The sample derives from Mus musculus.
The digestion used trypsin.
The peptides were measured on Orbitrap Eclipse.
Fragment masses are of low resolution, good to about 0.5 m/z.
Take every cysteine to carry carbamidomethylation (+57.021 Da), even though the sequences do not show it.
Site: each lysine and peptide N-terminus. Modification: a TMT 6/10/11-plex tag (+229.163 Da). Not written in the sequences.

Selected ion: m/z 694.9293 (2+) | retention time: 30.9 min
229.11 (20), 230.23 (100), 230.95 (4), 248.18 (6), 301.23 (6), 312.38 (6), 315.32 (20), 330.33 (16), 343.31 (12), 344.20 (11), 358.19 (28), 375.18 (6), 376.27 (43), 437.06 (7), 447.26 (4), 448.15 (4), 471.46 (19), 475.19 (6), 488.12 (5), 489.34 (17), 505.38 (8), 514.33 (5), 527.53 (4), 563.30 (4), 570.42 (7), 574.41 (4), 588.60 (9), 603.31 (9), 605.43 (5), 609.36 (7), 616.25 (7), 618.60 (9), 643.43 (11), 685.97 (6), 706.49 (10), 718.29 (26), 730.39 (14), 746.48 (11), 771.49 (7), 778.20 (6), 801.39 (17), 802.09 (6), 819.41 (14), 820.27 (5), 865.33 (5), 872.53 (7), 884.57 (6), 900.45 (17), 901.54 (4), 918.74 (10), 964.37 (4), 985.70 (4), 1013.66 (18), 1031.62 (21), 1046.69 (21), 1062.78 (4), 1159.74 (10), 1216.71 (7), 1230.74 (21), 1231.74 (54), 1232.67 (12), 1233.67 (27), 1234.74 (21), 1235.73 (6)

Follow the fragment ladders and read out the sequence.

Precursor: m/z 694.9293; charge: 2+; neutral mass: 1387.844 Da.

y ions in order from the C-terminus, measured from water plus a proton (19.018):
y1 376.27: +357.25 = K(+229.16)
y2 489.34: +113.07 = L/I
y3 588.60: +99.26 = V
y5 746.48: +157.88 = a gap (could be A + S, or G + T, in either order)
y ion 1046.69: +300.21 = a gap (could be H + Y, or N + W, in either order)
Whole peptide (MH+) minus the last y ion: 342.16 = L/I with the terminal +229.16

From a start of one proton (1.007), the b ions read from the N-terminal end:
b1 343.31: +342.30 = L/I with the terminal +229.16
b ion 514.33: +171.02 = a gap (could be G + N, in either order)
b ion 643.43: +129.10 = E
b ion 730.39: +86.96 = S
b ion 801.39: +71.00 = A
b ion 900.45: +99.06 = V
b ion 1013.66: +113.21 = L/I
The whole peptide (MH+ - H2O) lies 357.18 above the last b ion, matching K(+229.16)

The steps fix L(171.02 Da)ESAVLK, where a mass stands for residues that they leave open. I and L are not distinguished.

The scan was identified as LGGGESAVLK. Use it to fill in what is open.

The gap of 171.02 is GGG, calculated 171.064.
The whole peptide comes to 1387.844 Da, against 1387.844 measured.

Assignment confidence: 0.95
Peak annotations: 315.32 a(1); 343.31 b(1); 358.19 y(1)-H2O; 376.27 y(1); 489.34 y(2); 514.33 b(4); 570.42 y(3)-H2O; 588.60 y(3); 643.43 b(5); 685.97 p-H2O++; 730.39 b(6); 746.48 y(5); 801.39 b(7); 872.53 a(8); 900.45 b(8); 901.54 b(8) isotope; 1013.66 b(9); 1046.69 y(9)